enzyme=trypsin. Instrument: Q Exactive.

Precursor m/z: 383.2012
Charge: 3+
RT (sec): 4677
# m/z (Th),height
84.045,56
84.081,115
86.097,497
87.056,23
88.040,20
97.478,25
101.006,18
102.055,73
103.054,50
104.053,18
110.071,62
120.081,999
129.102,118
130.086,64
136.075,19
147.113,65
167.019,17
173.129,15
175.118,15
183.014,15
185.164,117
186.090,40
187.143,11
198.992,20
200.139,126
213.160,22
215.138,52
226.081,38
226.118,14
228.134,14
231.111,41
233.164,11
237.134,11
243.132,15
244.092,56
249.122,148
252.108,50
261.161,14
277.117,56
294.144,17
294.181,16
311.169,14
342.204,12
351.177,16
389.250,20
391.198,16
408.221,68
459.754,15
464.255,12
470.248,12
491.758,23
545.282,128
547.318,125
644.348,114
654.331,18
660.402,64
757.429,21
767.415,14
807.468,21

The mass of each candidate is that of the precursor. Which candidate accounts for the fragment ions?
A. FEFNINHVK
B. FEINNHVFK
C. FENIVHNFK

C. Matched b and y ions: 2 for A, 4 for B and 7 for C.

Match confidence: 99%
Assignments:
  84.045 immonium E-H2O
  84.081 immonium K-NH3
  86.097 immonium L/I
  87.056 immonium N
  102.055 immonium E
  110.071 immonium H
  120.081 immonium F
  129.102 y1-H2O
  130.086 y1-NH3
  147.113 y1
  185.164 int IV-CO
  200.139 int NI-CO
  213.160 int IV
  226.081 int EN-H2O
  228.134 int NI
  237.134 int VH
  244.092 int EN
  249.122 a2
  252.108 int HN
  277.117 b2
  294.181 y2
  351.177 int VHN
  391.198 y3-NH3
  408.221 y3
  491.758 y8-H2O^2+
  545.282 y4
  644.348 y5
  757.429 y6